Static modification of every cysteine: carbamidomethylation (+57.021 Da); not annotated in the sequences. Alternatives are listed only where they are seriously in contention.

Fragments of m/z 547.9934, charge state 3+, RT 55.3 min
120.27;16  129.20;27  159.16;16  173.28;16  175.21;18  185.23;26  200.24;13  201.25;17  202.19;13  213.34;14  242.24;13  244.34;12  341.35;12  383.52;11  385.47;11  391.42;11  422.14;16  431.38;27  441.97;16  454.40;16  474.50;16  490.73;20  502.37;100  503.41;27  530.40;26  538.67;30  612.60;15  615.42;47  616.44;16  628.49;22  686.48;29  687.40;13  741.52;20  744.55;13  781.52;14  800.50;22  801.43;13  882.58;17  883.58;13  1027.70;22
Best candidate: KLVLSSITNALAQQR (prob. 0.99)
Mods: none; Molecular formula: C71H128N22O22; Monoisotopic mass: 1640.9574 Da; Bond coverage: 11 of 14; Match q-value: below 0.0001
Fragment ions: 175.21 -> y1, 431.38 -> y3, 502.37 -> y4, 615.42 -> y5, 686.48 -> y6, 800.50 -> y7, 242.24 -> b2, 341.35 -> b3, 454.40 -> b4, 628.49 -> b6, 741.52 -> b7, 422.14 -> b8^2+, 1027.70 -> b10, 503.41 -> y4 13C, 616.44 -> y5 13C, 687.40 -> y6 13C, 801.43 -> y7 13C

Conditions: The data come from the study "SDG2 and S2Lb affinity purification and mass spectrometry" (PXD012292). Sample: Arabidopsis thaliana. Experimental condition: material: seedlings; time: 10 days old. Protease: trypsin. These spectra were measured on Orbitrap Fusion. Low-resolution MS/MS; allow 0.5 m/z on fragment masses.